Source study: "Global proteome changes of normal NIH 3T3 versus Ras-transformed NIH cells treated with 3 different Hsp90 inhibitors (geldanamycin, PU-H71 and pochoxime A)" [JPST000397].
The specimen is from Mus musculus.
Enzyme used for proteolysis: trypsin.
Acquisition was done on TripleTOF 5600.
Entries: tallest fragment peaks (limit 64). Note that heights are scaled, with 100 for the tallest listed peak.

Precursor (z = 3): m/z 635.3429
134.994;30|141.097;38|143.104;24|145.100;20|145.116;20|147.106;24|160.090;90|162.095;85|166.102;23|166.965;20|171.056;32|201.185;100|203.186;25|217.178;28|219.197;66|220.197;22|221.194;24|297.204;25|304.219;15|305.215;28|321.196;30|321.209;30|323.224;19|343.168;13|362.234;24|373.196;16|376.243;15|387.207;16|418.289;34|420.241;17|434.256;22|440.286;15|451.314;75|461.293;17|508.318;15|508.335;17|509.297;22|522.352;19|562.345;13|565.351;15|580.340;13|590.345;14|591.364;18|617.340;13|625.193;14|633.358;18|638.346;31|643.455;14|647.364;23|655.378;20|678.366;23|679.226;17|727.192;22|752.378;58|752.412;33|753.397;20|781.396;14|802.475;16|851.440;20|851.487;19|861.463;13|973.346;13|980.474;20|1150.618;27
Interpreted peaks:
451.314	y(1)
508.335	y(2)
655.378	y(3)
362.234	b(1)
509.297	b(2)
638.346	b(3)
752.378	b(4)
851.440	b(5)
980.474	b(6)
1150.618	b(8)
Proposed peptides:
1) [+304.2054]-GFENVELGVM[+15.9949]GK[+304.2054] (90%)
Calculated mass: 1903.0335 Da | Precursor error: -13.9 ppm | Backbone bonds with an ion: 10 of 11 | Residues the ladder does not order: L7-G8